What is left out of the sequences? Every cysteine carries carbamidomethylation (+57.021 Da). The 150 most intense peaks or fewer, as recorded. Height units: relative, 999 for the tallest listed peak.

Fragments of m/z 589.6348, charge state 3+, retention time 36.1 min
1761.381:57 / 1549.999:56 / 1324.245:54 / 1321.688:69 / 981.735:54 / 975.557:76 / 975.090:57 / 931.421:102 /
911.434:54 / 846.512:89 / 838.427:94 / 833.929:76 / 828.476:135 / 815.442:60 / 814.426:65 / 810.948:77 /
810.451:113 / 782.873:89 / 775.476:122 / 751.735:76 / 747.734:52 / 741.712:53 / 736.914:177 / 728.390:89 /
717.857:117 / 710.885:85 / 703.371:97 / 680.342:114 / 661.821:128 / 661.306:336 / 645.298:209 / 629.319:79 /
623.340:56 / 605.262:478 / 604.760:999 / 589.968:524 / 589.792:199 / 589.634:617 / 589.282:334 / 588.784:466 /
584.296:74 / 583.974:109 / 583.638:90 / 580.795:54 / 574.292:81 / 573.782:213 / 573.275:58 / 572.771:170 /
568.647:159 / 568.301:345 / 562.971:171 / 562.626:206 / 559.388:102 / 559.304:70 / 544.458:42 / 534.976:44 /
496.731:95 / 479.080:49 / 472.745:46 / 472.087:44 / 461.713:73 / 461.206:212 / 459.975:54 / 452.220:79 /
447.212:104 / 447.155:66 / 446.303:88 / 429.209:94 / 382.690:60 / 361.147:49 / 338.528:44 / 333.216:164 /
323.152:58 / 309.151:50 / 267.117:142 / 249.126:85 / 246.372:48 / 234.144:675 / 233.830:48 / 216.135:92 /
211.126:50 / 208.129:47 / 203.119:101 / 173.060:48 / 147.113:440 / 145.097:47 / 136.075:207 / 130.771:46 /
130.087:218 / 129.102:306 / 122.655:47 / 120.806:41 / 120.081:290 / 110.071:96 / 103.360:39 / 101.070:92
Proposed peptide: M(+15.99)FGRHFEATDILVSK
Confidence: firm, 99%
Mods: oxidation on M1
Error: +0.2 ppm
Explained intensity: 46%
Source protein: Eukaryotic translation initiation factor 5B (EIF5B, O60841)
Taxon: Homo sapiens
Observed mass: 1765.883 Da
Fragment annotation: 604.760 b(10)++, 234.144 y(2), 605.262 b(10)++ isotope, 147.113 y(1), 661.306 b(11)++, 129.102 y(1)-H2O, 120.081 imm(F), 130.087 y(1)-NH3, 461.206 b(7)++, 645.298 b(5), 736.914 y(13)++, 333.216 y(3), 267.117 a(2), 828.476 y(8)-H2O, 775.476 y(7), 717.857 b(12)++, 810.451 y(14)++, 583.974 precursor-NH3+++, 559.388 y(5), 110.071 imm(H), 496.731 b(8)++, 216.135 y(2)-H2O, 583.638 precursor-H2O+++, 846.512 y(8), 728.390 y(13)-NH3++, 446.303 y(4), 810.948 y(14)++ isotope, 975.557 y(9), 323.152 b(5)++

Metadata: The sample comes from Homo sapiens. Proteins were digested with trypsin. Ion dissociation was performed by HCD.